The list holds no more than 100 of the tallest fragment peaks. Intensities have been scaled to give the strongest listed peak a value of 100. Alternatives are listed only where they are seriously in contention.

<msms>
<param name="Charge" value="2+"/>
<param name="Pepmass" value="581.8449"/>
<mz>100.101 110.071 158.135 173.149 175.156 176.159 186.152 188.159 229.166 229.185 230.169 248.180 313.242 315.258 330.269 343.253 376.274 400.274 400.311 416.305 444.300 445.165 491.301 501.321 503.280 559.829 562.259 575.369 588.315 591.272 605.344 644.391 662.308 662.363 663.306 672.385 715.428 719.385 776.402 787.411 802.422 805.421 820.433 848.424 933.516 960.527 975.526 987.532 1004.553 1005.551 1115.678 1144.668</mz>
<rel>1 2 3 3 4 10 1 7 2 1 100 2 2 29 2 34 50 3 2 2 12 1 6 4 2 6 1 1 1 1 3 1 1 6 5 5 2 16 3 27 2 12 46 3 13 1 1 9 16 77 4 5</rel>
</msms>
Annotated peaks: 230.169: tag ion | 315.258: a1 | 343.253: b1 | 376.274: y1 | 416.305: a2 | 444.300: b2 | 491.301: y2 | 501.321: b3 | 588.315: y3-NH3 | 605.344: y3 | 644.391: a5 | 662.363: y4 | 672.385: b5 | 719.385: y5 | 787.411: b6 | 802.422: y6-H2O | 820.433: y6
Proposed peptide: (+229.16)-ITGGNDK(+229.16)
ID confidence: 0.99
Precursor error: -0.6 ppm
Intensity explained: 62%
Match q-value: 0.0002
Neutral mass: 1161.675 Da
Stretches of unproven order: none

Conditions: Biological source: Nematostella vectensis. Enzyme: trypsin. The experiment used Q Exactive as its mass spectrometer.